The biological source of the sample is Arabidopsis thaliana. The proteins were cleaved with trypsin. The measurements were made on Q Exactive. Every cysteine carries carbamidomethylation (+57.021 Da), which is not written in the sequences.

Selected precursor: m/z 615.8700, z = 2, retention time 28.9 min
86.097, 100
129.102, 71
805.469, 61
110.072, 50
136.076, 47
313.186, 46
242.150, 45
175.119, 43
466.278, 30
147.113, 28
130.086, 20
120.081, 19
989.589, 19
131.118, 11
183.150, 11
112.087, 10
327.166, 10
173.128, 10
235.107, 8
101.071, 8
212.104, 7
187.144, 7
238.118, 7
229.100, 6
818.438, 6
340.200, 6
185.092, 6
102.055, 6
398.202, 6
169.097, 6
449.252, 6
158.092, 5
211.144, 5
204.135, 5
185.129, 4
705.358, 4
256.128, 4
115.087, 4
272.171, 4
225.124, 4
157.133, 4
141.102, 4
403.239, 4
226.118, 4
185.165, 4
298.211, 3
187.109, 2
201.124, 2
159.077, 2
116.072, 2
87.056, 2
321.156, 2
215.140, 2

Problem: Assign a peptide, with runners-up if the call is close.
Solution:
* IQALPNKPPPR: 0.99

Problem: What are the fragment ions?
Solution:
immonium L/I 86.097
immonium N 87.056
immonium Q 101.071
immonium R-NH3 112.087
AL-CO internal 157.133
y1-NH3 158.092
y1 175.119
LP-CO internal 183.150
AL internal 185.129
LP internal 211.144
PN internal 212.104
b2-NH3 225.124
b2 242.150
y2 272.171
b3 313.186
PNK internal 340.200
y7^2 403.239
y4-NH3 449.252
y4 466.278
y7 805.469
y9 989.589

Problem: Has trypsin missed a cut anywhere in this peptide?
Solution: No.

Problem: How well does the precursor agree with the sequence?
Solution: The calculated m/z comes out at 615.8695, for an error of +0.8 ppm.